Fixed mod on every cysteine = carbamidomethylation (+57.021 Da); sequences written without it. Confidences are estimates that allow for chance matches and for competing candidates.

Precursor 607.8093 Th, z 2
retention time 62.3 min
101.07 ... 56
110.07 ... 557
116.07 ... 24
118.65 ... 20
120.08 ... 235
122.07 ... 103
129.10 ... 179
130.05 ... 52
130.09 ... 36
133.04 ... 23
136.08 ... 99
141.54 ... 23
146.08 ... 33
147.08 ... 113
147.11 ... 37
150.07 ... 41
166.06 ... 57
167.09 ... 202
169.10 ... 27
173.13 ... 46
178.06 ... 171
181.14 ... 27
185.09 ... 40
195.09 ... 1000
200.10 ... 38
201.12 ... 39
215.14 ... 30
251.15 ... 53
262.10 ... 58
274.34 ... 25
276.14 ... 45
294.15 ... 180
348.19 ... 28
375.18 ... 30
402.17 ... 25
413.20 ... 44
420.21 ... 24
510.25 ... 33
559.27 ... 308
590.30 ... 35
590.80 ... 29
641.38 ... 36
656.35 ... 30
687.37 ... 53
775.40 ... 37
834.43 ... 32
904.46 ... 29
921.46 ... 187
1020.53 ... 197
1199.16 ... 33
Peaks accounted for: y1 +Q 147.08, y2 +D 262.10, y3 +L 375.18, y5 +PS 559.27, y6 +K 687.37, y7 +F 834.43, y8 +S 921.46, y9 +V 1020.53, b2 +GH 195.09, b3 +V 294.15, b6 +SFK 656.35, y1-NH3 130.05, b3-H2O 276.14, b5-H2O 510.25, a2 167.09, SL-CO internal 173.13, PS internal 185.09, SL internal 201.12, PSLD internal 413.20, imm(Q) 101.07, imm(H) 110.07, imm(F) 120.08
Proposed peptide: GHVSFKPSLDQ (firm)
PTMs: none; Molecular formula: C54H83N15O17; Calculated monoisotopic mass: 1213.6091 Da; Precursor mass error: -4.2 ppm; Share of listed intensity explained: 73%; Bonds covered: 8 of 10; Order not shown by the fragments: G1-H2, P7-S8

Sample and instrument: The analysed material came from Homo sapiens. Fragmentation type: HCD.